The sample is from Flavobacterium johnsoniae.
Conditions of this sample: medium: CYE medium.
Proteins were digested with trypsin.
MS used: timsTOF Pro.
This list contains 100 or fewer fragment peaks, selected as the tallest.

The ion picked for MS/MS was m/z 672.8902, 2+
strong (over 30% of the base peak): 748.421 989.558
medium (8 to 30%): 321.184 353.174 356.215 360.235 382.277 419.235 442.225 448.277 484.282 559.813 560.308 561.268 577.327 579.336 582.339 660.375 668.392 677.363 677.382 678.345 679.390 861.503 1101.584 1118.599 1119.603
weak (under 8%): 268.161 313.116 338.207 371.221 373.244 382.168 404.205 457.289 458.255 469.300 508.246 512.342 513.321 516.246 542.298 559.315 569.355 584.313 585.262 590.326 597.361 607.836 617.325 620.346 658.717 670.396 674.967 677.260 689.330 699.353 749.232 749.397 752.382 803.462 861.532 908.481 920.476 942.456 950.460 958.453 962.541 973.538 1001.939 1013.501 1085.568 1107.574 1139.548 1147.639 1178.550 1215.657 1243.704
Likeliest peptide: ILEQIATQTSLK (99%)
Mods: none; Calculated monoisotopic mass: 1343.7660 Da; Precursor error: -0.1 ppm; Bonds covered: 7 of 11; Observed mass: 1343.766 Da
Identified fragments: 338.21 b3-H2O, 356.22 b3, 448.28 y4, 484.28 b4, 559.32 y5-NH3, 559.81 y10++, 597.36 b5, 607.84 y11-NH3++, 668.39 b6, 677.38 y6, 748.42 y7, 861.50 y8, 989.56 y9, 1085.57 b10, 1101.58 y10-NH3, 1118.60 y10, 1119.60 y10 isotope